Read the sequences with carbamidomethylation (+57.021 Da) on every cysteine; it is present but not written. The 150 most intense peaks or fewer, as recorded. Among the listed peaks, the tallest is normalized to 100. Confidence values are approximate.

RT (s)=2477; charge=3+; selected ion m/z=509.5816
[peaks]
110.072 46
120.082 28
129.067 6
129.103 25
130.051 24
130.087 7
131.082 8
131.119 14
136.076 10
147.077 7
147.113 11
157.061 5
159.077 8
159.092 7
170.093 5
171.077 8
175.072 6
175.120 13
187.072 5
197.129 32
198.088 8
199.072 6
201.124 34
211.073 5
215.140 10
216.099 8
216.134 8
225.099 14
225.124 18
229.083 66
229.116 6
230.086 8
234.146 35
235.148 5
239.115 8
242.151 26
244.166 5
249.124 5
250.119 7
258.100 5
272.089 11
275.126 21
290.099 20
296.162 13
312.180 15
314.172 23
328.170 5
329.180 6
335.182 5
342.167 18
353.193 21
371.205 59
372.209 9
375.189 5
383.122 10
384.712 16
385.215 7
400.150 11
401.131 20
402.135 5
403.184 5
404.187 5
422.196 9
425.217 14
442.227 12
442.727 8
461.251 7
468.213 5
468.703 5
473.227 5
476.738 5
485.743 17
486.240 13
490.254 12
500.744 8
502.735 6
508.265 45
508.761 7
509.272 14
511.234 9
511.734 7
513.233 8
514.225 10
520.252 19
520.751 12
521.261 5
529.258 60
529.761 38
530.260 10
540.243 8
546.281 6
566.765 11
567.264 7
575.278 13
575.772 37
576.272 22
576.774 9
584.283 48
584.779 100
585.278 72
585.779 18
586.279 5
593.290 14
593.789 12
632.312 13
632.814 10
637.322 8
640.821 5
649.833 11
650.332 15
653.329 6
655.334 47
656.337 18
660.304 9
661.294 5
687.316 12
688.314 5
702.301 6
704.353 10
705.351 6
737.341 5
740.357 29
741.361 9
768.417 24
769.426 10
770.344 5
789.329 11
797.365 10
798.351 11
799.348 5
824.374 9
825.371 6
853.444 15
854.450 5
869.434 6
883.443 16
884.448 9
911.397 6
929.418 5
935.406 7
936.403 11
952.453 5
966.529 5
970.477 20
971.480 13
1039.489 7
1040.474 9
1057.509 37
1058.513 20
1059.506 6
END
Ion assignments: y1 +K (147.11) | y2 +S (234.15) | y3 +H (371.21) | y5 +FH (655.33) | y5(2+) (328.17) | y6 +L (768.42) | y6(2+) (384.71) | y7 +D (883.44) | y7(2+) (442.23) | y8 +S (970.48) | y8(2+) (485.74) | y9 +S (1057.51) | y9(2+) (529.26) | y10(2+) +Q (593.29) | y11(2+) +L (649.83) | b2 +[Acetyl]-GE (229.08) | b3 +L (342.17) | y1-H2O (129.10) | y1-NH3 (130.09) | y2-H2O (216.13) | y3-H2O (353.19) | y4-H2O (490.25) | y5-H2O (637.32) | y8-H2O(2+) (476.74) | y9-NH3 (1040.47) | y9-H2O(2+) (520.25) | y10-H2O(2+) (584.28) | y10-NH3(2+) (584.78) | y11-H2O(2+) (640.82) | b2-H2O (211.07) | a3 (314.17) | int SS-CO (147.08) | int SS-H2O (157.06) | int SS (175.07) | int QS-H2O (198.09) | int QS (216.10) | int HS (225.10) | int LQ (242.15) | int SSD-H2O (272.09) | int HH (275.13) | int SSD (290.10) | int SSDL (403.18) | int FHH (422.20) | Imm-H (110.07) | Imm-F (120.08) | b2+i (230.09) | y2+i (235.15) | y3+i (372.21) | y6(2+)+i (385.22) | y7(2+)+i (442.73) | y8(2+)+i (486.24) | y9-H2O(2+)+i (520.75) | y9(2+)+i (529.76) | y9(2+)+2i (530.26) | y10-NH3(2+)+i (585.28) | y10-NH3(2+)+2i (585.78) | y10-NH3(2+)+3i (586.28) | y10(2+)+i (593.79) | y11(2+)+i (650.33) | y5+i (656.34) | y6+i (769.43) | y7+i (884.45) | y8+i (971.48) | y9+i (1058.51)
Sequences that fit: {"[Acetyl]-GELQSSDLFHHSK": "99%"}
Precursor error: +4.5 ppm
Matched intensity: 60%
Cleavages seen: 10 of 12
Species: Homo sapiens
Measured neutral mass: 1525.723 Da
Stretches of unproven order: G1-E2, F9-H10

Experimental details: The sample was sourced from Homo sapiens. The proteins were cleaved with trypsin. How were the ions fragmented? By HCD.